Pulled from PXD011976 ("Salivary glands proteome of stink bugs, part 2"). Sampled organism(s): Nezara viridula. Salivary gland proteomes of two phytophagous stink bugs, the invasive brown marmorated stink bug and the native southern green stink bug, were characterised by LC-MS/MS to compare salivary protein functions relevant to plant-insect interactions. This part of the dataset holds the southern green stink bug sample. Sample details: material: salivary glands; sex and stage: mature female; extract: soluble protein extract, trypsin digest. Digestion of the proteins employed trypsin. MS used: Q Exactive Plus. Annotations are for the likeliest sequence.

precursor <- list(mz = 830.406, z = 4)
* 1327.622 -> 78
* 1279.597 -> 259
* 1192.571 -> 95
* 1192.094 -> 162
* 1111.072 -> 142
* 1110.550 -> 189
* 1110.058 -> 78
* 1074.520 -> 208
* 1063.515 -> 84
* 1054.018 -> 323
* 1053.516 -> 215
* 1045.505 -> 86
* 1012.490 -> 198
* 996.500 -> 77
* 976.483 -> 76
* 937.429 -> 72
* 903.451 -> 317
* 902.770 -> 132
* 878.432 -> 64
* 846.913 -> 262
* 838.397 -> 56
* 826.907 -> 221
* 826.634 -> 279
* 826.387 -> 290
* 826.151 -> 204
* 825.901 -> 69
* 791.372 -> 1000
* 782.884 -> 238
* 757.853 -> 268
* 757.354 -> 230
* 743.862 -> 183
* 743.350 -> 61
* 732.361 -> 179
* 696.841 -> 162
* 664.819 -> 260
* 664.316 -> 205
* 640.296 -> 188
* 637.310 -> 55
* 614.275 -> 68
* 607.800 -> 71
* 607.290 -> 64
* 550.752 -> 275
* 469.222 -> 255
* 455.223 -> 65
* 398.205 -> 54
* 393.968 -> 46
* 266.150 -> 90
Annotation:
ion	m/z
b3-H2O+	266.150
b4+	398.205
b9++	469.222
b10++	550.752
b11++	607.290
b6+	614.275
y12++	640.296
b12++	664.316
b12++ isotope	664.819
y13++	696.841
y14++	732.361
b13++	757.354
b13++ isotope	757.853
y15++	782.884
y7+	791.372
precursor-H2O++++	825.901
precursor-NH3++++	826.151
y16-NH3++	838.397
y16++	846.913
y17++	903.451
b9+	937.429
y9+	976.483
y18++	996.500
y27+++	1012.490
y28+++	1045.505
y19++	1053.516
y19++ isotope	1054.018
y10+	1063.515
y29+++	1074.520
y20++	1110.058
y20++ isotope	1110.550
y11+	1192.571
y12+	1279.597
b12+	1327.622
Possible peptides:
#1 PSVNTDVSHYLNWIQTAISESGKPGTTC(cam)QK (0.99)
Mods: carbamidomethylation on C28
Formula: C143H224N40O49S
Calculated monoisotopic mass: 3317.5987 Da
Matched intensity: 79%
Cleavages seen: 19 of 29
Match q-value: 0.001
Taxon: Nezara viridula
Neutral mass: 3317.595 Da